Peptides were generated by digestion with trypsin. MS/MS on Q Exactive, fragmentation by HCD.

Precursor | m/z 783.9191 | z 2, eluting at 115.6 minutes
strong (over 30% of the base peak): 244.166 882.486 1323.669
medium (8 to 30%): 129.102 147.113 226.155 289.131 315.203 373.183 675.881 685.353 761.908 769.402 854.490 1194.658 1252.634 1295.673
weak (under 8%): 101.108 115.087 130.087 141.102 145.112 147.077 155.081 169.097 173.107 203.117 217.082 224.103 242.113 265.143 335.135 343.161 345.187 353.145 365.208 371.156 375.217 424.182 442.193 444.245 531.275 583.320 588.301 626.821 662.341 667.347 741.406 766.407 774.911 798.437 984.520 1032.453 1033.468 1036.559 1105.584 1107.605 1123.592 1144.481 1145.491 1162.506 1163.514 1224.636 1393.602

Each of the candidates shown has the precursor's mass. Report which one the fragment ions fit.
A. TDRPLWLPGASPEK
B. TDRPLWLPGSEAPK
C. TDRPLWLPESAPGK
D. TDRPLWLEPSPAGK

Chosen: B (TDRPLWLPGSEAPK).

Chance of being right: 99%
Annotated peaks:
immonium K: 101.108
y1-18: 129.102
y1-17: 130.087
AP-28 internal: 141.102
y1: 147.113
PG internal: 155.081
AP internal: 169.097
b2: 217.082
PGS-18 internal: 224.103
y2-18: 226.155
PGS internal: 242.113
y2: 244.166
y3: 315.203
a3: 345.187
PGSE internal: 371.156
b3: 373.183
PGSEA internal: 442.193
y4: 444.245
y5: 531.275
b5: 583.320
y6: 588.301
b11^2: 626.821
b12^2: 662.341
y7-18: 667.347
y12^2: 675.881
y7: 685.353
a6: 741.406
b6: 769.402
parent-18^2: 774.911
y8: 798.437
a7: 854.490
b7: 882.486
y9: 984.520
b9: 1036.559
b10-18: 1105.584
b10: 1123.592
y11: 1194.658
a11: 1224.636
b11: 1252.634
a12: 1295.673
b12: 1323.669